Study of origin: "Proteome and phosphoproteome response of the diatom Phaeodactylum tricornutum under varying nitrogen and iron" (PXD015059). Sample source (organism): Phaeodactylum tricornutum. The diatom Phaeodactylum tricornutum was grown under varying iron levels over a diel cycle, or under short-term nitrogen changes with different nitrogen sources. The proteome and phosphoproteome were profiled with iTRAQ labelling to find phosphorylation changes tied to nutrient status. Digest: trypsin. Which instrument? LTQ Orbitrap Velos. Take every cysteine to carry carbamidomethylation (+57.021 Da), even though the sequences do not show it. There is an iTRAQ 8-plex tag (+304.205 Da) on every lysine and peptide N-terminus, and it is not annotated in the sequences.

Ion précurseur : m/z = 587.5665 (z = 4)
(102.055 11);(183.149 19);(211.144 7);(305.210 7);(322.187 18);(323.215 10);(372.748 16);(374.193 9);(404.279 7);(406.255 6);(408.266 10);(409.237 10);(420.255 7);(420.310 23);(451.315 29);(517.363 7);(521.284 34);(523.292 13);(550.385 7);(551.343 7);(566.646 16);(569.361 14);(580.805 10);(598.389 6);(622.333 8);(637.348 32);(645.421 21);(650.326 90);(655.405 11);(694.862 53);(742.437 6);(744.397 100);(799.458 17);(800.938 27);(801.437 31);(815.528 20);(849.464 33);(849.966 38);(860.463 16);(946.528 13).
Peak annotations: 322.187 (y2 +FR); 409.237 (y6(2+)); 523.292 (y8(2+) +LD); 580.805 (y9(2+) +D); 637.348 (y10(2+) +L); 694.862 (y11(2+) +D); 744.397 (y12(2+) +V); 800.938 (y13(2+) +I); 849.464 (y14(2+) +P); 566.646 (y14(3+)); 521.284 (b2 +TD); 650.326 (b3 +E); 860.463 (b5 +PI); 799.458 (y6-H2O); 622.333 (a3); 183.149 (int PI-CO); 211.144 (int PI); 102.055 (imm(E)); 305.210 (whole tag); 801.437 (y13(2+) M+1); 849.966 (y14(2+) M+1)
Peptide call: TDEPIVDLDLDRLPEFR
Conf.: 99%
PTMs: only the fixed ones
Calculated mass: 2346.2374 Da
Error: -0.2 ppm
Explained intensity: 72%
Backbone bonds with an ion: 10 of 16
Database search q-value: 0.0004
Protein match: NADP-dependent oxidoreductase domain-containing protein (PTTT1_LOCUS48440, A0A8J9SI67)